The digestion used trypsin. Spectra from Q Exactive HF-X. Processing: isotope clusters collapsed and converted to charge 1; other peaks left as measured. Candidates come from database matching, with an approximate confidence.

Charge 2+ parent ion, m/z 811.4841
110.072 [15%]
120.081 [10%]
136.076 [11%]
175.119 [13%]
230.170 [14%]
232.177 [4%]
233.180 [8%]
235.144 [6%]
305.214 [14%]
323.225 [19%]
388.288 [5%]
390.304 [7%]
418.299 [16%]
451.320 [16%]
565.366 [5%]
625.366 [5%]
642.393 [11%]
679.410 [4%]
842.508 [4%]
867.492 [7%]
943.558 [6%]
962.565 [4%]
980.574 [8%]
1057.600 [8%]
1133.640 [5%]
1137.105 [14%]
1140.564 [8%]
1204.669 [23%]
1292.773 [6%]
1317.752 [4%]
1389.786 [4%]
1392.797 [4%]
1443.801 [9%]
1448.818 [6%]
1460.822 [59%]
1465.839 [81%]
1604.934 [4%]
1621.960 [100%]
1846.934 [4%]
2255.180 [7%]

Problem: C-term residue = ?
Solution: Arginine, i.e. R.

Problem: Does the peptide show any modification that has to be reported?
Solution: Modified: yes (a TMTpro tag on the N-terminus).

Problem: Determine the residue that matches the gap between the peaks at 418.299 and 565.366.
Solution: The interval measures 147.067 and matches phenylalanine (F), residue mass 147.068.

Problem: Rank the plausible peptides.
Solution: [TMTpro]-LFNTSIPSLGLR
Estimated confidence: 0.99
Other candidates: n/a

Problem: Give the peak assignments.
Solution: [(1621.960, "parent"), (1204.669, "y11"), (418.299, "b1"), (305.214, "whole tag"), (175.119, "y1"), (642.393, "y6"), (120.081, "immonium F"), (980.574, "b6"), (1057.600, "y10"), (867.492, "b5"), (390.304, "a1"), (943.558, "y9"), (625.366, "y6-NH3"), (565.366, "b2"), (842.508, "y8"), (679.410, "b3"), (962.565, "b6-H2O")]

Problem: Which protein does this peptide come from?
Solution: Glycerol-3-phosphate acyltransferase 1, mitochondrial (GPAM, A0A9F5IRF0), residues 78 to 89.